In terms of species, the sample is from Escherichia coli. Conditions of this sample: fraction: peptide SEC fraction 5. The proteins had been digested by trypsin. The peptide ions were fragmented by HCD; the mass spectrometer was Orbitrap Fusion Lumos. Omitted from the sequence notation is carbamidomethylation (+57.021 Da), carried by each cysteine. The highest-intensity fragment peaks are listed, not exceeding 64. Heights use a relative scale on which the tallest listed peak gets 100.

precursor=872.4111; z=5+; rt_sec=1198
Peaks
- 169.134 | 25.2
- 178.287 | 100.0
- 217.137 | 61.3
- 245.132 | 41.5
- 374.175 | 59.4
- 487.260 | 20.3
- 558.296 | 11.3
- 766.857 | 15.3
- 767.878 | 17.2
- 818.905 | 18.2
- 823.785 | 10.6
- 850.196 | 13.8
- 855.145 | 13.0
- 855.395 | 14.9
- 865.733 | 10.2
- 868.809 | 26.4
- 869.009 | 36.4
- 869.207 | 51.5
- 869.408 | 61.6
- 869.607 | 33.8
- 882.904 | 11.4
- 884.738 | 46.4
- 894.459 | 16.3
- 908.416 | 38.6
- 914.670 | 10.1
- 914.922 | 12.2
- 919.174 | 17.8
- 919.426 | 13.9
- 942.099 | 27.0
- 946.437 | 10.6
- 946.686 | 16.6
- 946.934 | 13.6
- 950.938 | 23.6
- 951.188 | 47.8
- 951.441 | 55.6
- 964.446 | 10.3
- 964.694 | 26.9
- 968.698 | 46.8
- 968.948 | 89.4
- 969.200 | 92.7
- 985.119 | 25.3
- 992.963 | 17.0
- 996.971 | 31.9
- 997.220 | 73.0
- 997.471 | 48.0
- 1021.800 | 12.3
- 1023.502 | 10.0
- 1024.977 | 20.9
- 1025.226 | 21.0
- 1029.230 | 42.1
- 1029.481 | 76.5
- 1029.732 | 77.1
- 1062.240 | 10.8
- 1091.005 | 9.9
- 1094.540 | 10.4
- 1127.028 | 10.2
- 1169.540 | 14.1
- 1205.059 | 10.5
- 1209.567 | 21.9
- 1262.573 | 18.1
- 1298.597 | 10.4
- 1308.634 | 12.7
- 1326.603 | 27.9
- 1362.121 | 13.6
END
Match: LMEIAQQQHAQQQTAGADASANNAKDDDVVDAEFEEVKDK
Estimated probability: 90%
Competing matches: n/a
Formula: C180H285N53O71S
Theoretical neutral mass: 4357.0041 Da
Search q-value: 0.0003
Protein: Chaperone protein DnaK (dnaK, P0A6Z0)
Residues: 598-637
Order taken from the database: L1-M2, Q6-Q13, S20-V29, F34-K40
Ions assigned:
- 217.137: a2+
- 245.132: b2+
- 374.175: b3+
- 487.260: b4+
- 558.296: b5+
- 767.878: b13++
- 865.733: y24+++
- 868.809: p-H2O^5
- 869.009: p-NH3^5
- 869.207: p-NH3^5 M+1
- 869.408: p-NH3^5 M+2
- 869.607: p-NH3^5 M+3
- 884.738: y25+++
- 894.459: y7+
- 908.416: y26+++
- 942.099: y27+++
- 1023.502: y8+
- 1024.977: y18-NH3++
- 1094.540: y9+
- 1169.540: y21++
- 1205.059: y22++
- 1209.567: y10+
- 1262.573: y23++
- 1308.634: y11+
- 1326.603: y25++
- 1362.121: y26++